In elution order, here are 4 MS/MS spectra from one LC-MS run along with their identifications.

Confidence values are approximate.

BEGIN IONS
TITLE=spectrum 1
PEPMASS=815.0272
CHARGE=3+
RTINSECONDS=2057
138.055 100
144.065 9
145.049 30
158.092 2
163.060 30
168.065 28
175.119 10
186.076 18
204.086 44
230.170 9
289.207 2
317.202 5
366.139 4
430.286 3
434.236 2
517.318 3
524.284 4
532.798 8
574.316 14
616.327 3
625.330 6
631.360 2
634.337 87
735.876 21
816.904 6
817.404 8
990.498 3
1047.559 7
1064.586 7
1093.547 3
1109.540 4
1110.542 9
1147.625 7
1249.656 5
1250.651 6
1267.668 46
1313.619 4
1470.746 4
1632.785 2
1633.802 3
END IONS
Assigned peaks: y1 +R 175.119; y4 +STA 434.236; b1 +[TMT6plex]-S 317.202; b2 +L 430.286; b3 +S 517.318; b4 +N 631.360; y1-NH3 158.092; a1 289.207; HexNAc fragment 138.055; HexNAc fragment 144.065; HexNAc-2H2O 168.065; HexNAc-H2O 186.076; HexNAc 204.086; HexHexNAc 366.139; Y0++ 532.798; Y1++ 634.337; Y2++ 735.876; Y3++ 816.904; Y0 1064.586; Y1 1267.668; Y2 1470.746; Y3 1632.785; intact tag 230.170; Y3++ 13C 817.404; Y3 13C 1633.802
Rank 1: [TMT6plex]-SLSN[Glycan:HexNAc2Hex6]STAR, 90%

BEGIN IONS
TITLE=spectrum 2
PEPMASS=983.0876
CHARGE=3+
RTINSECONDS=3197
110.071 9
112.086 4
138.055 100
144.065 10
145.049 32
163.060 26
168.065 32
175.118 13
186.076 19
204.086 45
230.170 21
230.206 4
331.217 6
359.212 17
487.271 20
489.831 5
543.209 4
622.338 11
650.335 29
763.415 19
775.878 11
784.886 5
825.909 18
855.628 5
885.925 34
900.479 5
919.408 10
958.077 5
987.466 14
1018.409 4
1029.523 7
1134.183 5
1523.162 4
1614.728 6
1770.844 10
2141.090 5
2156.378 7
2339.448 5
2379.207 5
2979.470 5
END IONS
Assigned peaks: y1 +R 175.118; b1 +[TMT6plex]-E 359.212; b2 +Q 487.271; b3 +Y 650.335; b4 +I 763.415; b5 +H 900.479; b6 +E 1029.523; a1 331.217; a3 622.338; HexNAc fragment 138.055; HexNAc fragment 144.065; HexNAc-2H2O 168.065; HexNAc-H2O 186.076; HexNAc 204.086; Y1++ 885.925; Y2++ 987.466; Y1 1770.844; immonium H 110.071; immonium R-NH3 112.086; intact tag 230.170
Rank 1: [TMT6plex]-EQYIHEN[Glycan:HexNAc2Hex6]YSR as its M+1 isotope, 90%

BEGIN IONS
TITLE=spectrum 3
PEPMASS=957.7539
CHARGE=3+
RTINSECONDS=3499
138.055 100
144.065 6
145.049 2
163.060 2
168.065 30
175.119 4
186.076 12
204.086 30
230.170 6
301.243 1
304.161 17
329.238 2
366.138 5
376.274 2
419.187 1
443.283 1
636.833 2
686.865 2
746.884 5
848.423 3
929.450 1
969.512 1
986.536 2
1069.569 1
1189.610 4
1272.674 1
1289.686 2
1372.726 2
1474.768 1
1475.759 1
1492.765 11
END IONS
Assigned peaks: y1 +R 175.119; y2 +E 304.161; y3 +D 419.187; b1 +[TMT6plex]-V 329.238; b2 +N 443.283; b7 986.536; b7-NH3 969.512; a1 301.243; HexNAc fragment 138.055; HexNAc fragment 144.065; HexNAc-2H2O 168.065; HexNAc-H2O 186.076; HexNAc 204.086; HexHexNAc 366.138; Y1++ 746.884; Y2++ 848.423; Y3++ 929.450; Y0 1289.686; Y1 1492.765; intact tag 230.170
Rank 1: [TMT6plex]-VN[Glycan:HexNAc3Hex6]VTVEDER, 90%

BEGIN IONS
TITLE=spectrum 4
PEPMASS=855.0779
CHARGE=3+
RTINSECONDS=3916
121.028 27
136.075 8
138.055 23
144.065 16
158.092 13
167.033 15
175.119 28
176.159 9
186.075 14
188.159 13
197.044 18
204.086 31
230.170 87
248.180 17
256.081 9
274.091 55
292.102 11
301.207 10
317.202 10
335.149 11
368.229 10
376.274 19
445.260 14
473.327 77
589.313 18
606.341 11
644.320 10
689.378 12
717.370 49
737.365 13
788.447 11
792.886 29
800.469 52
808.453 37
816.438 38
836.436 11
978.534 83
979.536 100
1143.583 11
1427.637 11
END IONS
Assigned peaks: y1 +K[TMT6plex] 376.274; y2 +P 473.327; y5 +PTE 800.469; b1 +[TMT6plex]-A 301.207; b3 +GS 445.260; b5 +GS 589.313; b6 +Q 717.370; b7 +V 816.438; b10 +PTE 1143.583; a6 689.378; a7 788.447; HexNAc fragment 138.055; HexNAc fragment 144.065; HexNAc-H2O 186.075; HexNAc 204.086; NeuAc-H2O 274.091; NeuAc 292.102; Y0++ 808.453; intact tag 230.170
Rank 1: [TMT6plex]-AGSGSQVPTEPK[TMT6plex] with O-linked sugar of composition HexNAc1Hex1NeuAc2 (+947.323 Da) (unlocalised), 90%

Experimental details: The sample analysed here came from Homo sapiens. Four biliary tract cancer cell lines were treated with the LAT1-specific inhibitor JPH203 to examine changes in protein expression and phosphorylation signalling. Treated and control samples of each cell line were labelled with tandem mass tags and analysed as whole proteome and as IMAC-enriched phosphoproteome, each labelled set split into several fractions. The sample: strain: KKU-213; material: biliary tract cancer cells; extract: whole proteome. The protease used was trypsin. Tandem mass spectra were obtained on Q Exactive.